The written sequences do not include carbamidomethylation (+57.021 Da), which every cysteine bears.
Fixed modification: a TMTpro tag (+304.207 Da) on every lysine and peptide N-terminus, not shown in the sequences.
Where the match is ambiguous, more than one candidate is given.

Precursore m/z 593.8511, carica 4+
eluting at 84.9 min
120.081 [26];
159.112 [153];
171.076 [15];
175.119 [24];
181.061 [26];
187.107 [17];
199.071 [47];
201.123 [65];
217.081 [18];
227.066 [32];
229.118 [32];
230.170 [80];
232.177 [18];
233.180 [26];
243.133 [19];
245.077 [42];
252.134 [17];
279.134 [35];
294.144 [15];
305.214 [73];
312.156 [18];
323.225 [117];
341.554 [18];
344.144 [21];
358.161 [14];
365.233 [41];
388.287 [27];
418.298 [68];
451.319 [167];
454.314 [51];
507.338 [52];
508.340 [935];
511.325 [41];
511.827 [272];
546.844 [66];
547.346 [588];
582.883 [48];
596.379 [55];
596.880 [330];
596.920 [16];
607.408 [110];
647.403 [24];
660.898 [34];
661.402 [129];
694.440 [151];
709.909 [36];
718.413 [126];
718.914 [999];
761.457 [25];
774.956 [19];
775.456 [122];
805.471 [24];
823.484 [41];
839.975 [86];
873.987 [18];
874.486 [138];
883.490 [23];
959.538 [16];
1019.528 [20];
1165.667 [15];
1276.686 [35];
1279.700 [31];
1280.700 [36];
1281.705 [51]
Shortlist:
- LGKDAVEDLESVGK: confident
Theoretical neutral mass: 2371.3780 Da | Error: -1.2 ppm | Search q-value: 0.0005 | From protein: Dermcidin (DCD, P81605)
Fragment annotation:
120.081 [26] (?);
159.112 [153] (SV-CO internal);
171.076 [15] (?);
175.119 [24] (?);
181.061 [26] (?);
187.107 [17] (SV internal);
199.071 [47] (ES-H2O internal);
201.123 [65] (VE-CO internal);
217.081 [18] (ES internal);
227.066 [32] (ED-H2O internal);
229.118 [32] (VE internal);
230.170 [80] (?);
232.177 [18] (?);
233.180 [26] (?);
243.133 [19] (LE internal);
245.077 [42] (ED internal);
252.134 [17] (?);
279.134 [35] (?);
294.144 [15] (?);
305.214 [73] (whole tag);
312.156 [18] (?);
323.225 [117] (?);
341.554 [18] (?);
344.144 [21] (VED internal);
358.161 [14] (EDL internal);
365.233 [41] (?);
388.287 [27] (?);
418.298 [68] (b1);
451.319 [167] (y1);
454.314 [51] (b3++);
507.338 [52] (?);
508.340 [935] (y2);
511.325 [41] (?);
511.827 [272] (b4++);
546.844 [66] (?);
547.346 [588] (b5++);
582.883 [48] (?);
596.379 [55] (?);
596.880 [330] (b6++);
596.920 [16] (?);
607.408 [110] (y3);
647.403 [24] (?);
660.898 [34] (?);
661.402 [129] (b7++);
694.440 [151] (y4);
709.909 [36] (b8-H2O++);
718.413 [126] (?);
718.914 [999] (b8++);
761.457 [25] (?);
774.956 [19] (?);
775.456 [122] (b9++);
805.471 [24] (y5-H2O);
823.484 [41] (y5);
839.975 [86] (b10++);
873.987 [18] (?);
874.486 [138] (b11-H2O++);
883.490 [23] (b11++);
959.538 [16] (?);
1019.528 [20] (?);
1165.667 [15] (?);
1276.686 [35] (?);
1279.700 [31] (y9);
1280.700 [36] (y9 isotope);
1281.705 [51] (y9 2nd isotope)

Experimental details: The sample was obtained from Homo sapiens. Digestion: trypsin. Which instrument and fragmentation? Orbitrap Exploris 480 and HCD.